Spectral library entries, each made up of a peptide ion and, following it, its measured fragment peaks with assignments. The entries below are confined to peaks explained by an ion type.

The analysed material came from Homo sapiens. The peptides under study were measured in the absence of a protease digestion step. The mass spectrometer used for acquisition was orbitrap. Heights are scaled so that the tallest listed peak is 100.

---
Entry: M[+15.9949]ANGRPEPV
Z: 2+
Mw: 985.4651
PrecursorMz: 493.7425
mz: [72.082, 84.045, 191.085, 197.129, 215.140, 219.080, 328.174, 461.739, 485.229, 546.247, 579.324, 654.357, 708.343, 751.368, 768.402, 772.344, 839.437]
intensity: [15, 10, 47, 6, 100, 20, 5, 38, 6, 7, 5, 28, 12, 7, 39, 13, 8]
ion: ["Imm-V", "Imm-E-H2O", "a2", "y2-H2O", "y2", "b2", "internal-NGR", "precursor-CH4SO 2+", "precursor-NH3 2+", "b5", "y5-H2O", "y6", "b7-CH4SO", "y7-NH3", "y7", "b7", "y8"]
Estimated probability: 99%

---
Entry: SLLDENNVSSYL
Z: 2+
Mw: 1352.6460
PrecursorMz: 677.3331
mz: [132.102, 136.076, 173.129, 187.109, 201.124, 223.109, 229.094, 229.119, 245.079, 251.103, 295.166, 314.208, 320.126, 328.162, 338.135, 429.232, 451.218, 469.229, 472.205, 473.167, 540.260, 672.320, 768.351, 769.338, 786.364, 867.419, 868.406, 885.434]
intensity: [13, 100, 24, 2, 17, 18, 4, 2, 3, 7, 25, 4, 6, 4, 2, 4, 2, 2, 2, 4, 2, 3, 2, 6, 11, 3, 3, 6]
ion: ["y1", "Imm-Y", "a2", "internal-VS", "b2", "internal-SY-CO", "internal-NN", "internal-LD", "internal-DE", "internal-SY", "y2", "b3", "internal-SSY-H2O", "internal-NNV", "internal-SSY", "b4", "y4-H2O", "y4", "internal-LDEN", "internal-DENN", "b5-H2O", "b6", "b7-H2O", "b7-NH3", "b7", "b8-H2O", "b8-NH3", "b8"]
Estimated probability: 99%

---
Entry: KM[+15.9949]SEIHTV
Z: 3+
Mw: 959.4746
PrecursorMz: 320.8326
mz: [72.082, 74.061, 84.045, 84.082, 86.097, 102.056, 110.072, 118.087, 212.140, 219.135, 259.112, 276.138, 299.172, 338.181, 352.199, 356.194, 363.171, 380.195, 451.267, 469.276, 580.314]
intensity: [70, 25, 33, 95, 95, 42, 100, 11, 34, 14, 13, 26, 11, 32, 15, 27, 22, 21, 18, 12, 14]
ion: ["Imm-V", "Imm-T", "Imm-E-H2O", "Imm-K-NH3", "Imm-L/I", "Imm-E", "Imm-H", "y1", "b2-CH4SO", "y2", "b2-NH3", "b2", "b3-CH4SO", "y3-H2O", "internal-IHT", "y3", "b3", "internal-EIH", "y4-H2O", "y4", "y5-H2O"]
Estimated probability: 99%

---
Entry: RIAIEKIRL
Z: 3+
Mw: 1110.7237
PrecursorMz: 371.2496
mz: [84.082, 86.097, 242.198, 253.167, 256.682, 270.193, 288.203, 313.235, 320.711, 341.231, 401.289, 426.321, 454.315, 529.384, 555.363, 583.355, 640.411, 658.424]
intensity: [25, 93, 9, 8, 10, 19, 25, 18, 9, 100, 60, 35, 52, 55, 15, 22, 21, 43]
ion: ["Imm-K-NH3", "Imm-L/I", "a2", "b2-NH3", "y4-NH3 2+", "b2", "y2", "a3", "y5-H2O 2+", "b3", "y3", "a4", "b4", "y4", "a5", "b5", "y5-H2O", "y5"]
Estimated probability: 99%

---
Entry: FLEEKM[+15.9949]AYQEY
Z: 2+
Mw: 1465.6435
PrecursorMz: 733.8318
mz: [120.081, 136.076, 182.082, 233.165, 240.099, 258.109, 261.161, 292.130, 293.114, 311.125, 315.167, 382.145, 390.203, 421.173, 519.248, 647.339, 794.383, 801.413, 865.415, 948.417, 1000.488, 1028.475, 1142.508, 1156.542, 1188.501, 1206.517]
intensity: [86, 56, 47, 100, 6, 12, 36, 10, 61, 5, 11, 6, 8, 20, 6, 6, 5, 7, 20, 5, 6, 19, 8, 6, 5, 10]
ion: ["Imm-F", "Imm-Y", "y1", "a2", "internal-QE-H2O", "internal-QE", "b2", "internal-YQ", "y2-H2O", "y2", "b5-H2O 2+", "internal-M[+15.9949]AY", "b3", "y3-H2O", "b4", "b5", "b6", "b7-CH4SO", "b7", "y7", "a8", "b8", "y9-CH4SO", "b9", "y9-H2O", "y9"]
Estimated probability: 99%